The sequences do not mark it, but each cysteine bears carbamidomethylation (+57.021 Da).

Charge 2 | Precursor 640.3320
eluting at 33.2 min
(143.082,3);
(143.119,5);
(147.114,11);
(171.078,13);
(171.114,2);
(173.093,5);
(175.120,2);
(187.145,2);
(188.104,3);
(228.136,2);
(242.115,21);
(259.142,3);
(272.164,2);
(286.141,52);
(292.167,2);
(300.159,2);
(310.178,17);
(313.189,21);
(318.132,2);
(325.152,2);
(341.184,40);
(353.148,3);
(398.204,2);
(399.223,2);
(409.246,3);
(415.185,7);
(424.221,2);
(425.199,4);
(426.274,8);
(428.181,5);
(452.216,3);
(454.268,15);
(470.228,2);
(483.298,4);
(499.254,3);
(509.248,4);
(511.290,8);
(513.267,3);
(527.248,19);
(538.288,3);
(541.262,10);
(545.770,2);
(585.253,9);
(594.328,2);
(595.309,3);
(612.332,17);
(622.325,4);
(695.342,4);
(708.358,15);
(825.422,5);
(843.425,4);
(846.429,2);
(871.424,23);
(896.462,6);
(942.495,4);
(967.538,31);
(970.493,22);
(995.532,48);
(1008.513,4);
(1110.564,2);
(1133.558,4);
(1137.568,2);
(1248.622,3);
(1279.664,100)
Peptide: K(+14.02)ESYSVYVYK (0.90)
PTMs: methylation on K1; Molecular formula: C61H90N12O18; Theoretical neutral mass: 1278.6496 Da; Precursor error: -0.1 ppm; Cleavages seen: 5 of 9; Measured neutral mass: 1278.649 Da; Residues whose order the peaks leave open: K1-E2, S3-V6
Annotation: y1 +K = 147.114 | y2 +Y = 310.178 | y3 +V = 409.246 | y8 = 1008.513 | b2 +K(+14.02)E = 272.164 | b6 = 708.358 | b7 +Y = 871.424 | b8 +V = 970.493 | b9 +Y = 1133.558 | y2-H2O = 292.167 | b3-H2O = 341.184 | a7 = 843.425 | a8 = 942.495 | precursor = 1279.664

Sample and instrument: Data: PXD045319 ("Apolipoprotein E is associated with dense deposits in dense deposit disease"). Source organism: Homo sapiens. Conditions of this sample: material: laser-microdissected glomeruli (FFPE kidney biopsy); clinical group: dense deposit disease. Protein digestion was performed with trypsin.